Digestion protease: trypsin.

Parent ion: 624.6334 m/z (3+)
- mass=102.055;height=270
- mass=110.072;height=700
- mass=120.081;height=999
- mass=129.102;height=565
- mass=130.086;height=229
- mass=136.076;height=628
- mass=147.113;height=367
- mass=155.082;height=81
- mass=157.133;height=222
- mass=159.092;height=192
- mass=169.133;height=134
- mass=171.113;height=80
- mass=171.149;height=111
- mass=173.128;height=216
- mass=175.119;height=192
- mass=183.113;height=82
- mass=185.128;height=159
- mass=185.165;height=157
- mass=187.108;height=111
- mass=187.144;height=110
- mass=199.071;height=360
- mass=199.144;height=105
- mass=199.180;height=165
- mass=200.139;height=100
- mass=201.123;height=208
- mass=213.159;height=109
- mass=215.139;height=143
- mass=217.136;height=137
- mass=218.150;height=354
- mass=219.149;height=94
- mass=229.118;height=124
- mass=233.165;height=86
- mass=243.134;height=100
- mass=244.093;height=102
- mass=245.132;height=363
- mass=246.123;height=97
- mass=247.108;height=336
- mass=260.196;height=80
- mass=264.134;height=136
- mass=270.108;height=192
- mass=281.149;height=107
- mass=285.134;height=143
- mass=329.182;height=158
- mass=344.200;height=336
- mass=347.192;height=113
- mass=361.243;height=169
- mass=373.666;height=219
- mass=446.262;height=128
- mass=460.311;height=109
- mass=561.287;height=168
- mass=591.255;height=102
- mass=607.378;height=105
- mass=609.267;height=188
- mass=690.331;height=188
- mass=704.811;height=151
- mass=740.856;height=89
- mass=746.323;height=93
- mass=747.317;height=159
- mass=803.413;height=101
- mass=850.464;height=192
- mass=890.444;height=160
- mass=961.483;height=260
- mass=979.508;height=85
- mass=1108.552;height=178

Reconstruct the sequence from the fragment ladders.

Precursor (3+) at m/z 624.6334: neutral mass 1870.878 Da.

y series | from C-terminus | start H2O + H+ (19.018):
y1 147.113: +128.095 = K
y2 218.150: +71.037 = A
y3 347.192: +129.042 = maybe E
y4 446.262: +99.070 = V
y5 561.287: +115.025 = D
y6 690.331: +129.044 = E
y7 803.413: +113.082 = L/I
y8 890.444: +87.031 = S
y9 961.483: +71.039 = A
y10 1108.552: +147.069 = F
Last y ion to MH+: 763.33 = an unread stretch

That gives <gap 763.33>FASLEDV<gap 129.042>AK; these steps do not settle the rest. Mass does not tell L from I, so L stands for either.

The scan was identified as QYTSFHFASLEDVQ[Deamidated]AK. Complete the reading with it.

Gap 763.33 -> QYTSFH (763.329)
Gap 129.042 -> Q[Deamidated] (129.043)
The peptide's calculated mass is 1870.874 Da.

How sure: near certain, 99%
Explained peaks: y1+ = 147.113; y2+ = 218.150; y3+ = 347.192; y4+ = 446.262; y5+ = 561.287; y5++ = 281.149; y6+ = 690.331; y7+ = 803.413; y8+ = 890.444; y9+ = 961.483; y10+ = 1108.552; y1-H2O+ = 129.102; y1-NH3+ = 130.086; y2-H2O+ = 200.139; y2-NH3+ = 201.123; y3-H2O+ = 329.182; b5-H2O+ = 609.267; b6-H2O+ = 746.323; b6-H2O++ = 373.666; b12-H2O++ = 704.811; a2+ = 264.134; LE-CO internal = 215.139; VQ[Deamidated] internal = 229.118; LE internal = 243.134; FH internal = 285.134; immonium E = 102.055; immonium H = 110.072; immonium F = 120.081; immonium Y = 136.076